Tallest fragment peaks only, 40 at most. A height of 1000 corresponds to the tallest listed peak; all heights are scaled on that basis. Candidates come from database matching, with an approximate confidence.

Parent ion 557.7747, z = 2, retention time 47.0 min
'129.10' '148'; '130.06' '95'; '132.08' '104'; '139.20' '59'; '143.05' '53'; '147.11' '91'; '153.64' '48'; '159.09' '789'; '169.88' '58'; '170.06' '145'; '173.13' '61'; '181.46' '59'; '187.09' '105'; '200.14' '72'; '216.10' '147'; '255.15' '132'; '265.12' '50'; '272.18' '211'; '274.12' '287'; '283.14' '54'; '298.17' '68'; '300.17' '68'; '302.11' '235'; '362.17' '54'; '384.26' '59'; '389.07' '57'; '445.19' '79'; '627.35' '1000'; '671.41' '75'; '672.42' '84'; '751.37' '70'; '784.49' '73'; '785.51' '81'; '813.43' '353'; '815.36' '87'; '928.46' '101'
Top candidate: WLIMM(+15.99)YNK [uncertain, 45%]; or WLIM(+15.99)MYNK [uncertain, 45%]
Source protein: SWI/SNF-related matrix-associated actin-dependent regulator of chromatin subfamily A containing DEAD/H box 1 homolog (smrd-1, G5EDG2) | Position in protein: 404-411 | Measured neutral mass: 1113.535 Da
Labelled peaks for the leading candidate: {"159.09": "imm W", "272.18": "a2", "129.10": "y1-H2O", "928.46": "y7", "147.11": "y1", "815.36": "y6", "300.17": "b2"}

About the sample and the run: Organism: Caenorhabditis elegans. Conditions of this sample: material: embryos; treatment: heat stress (26 °C); extract: GFP-Trap immunoprecipitation. The proteins underwent trypsin digestion. How were the spectra acquired? On Orbitrap Exploris 480, using HCD.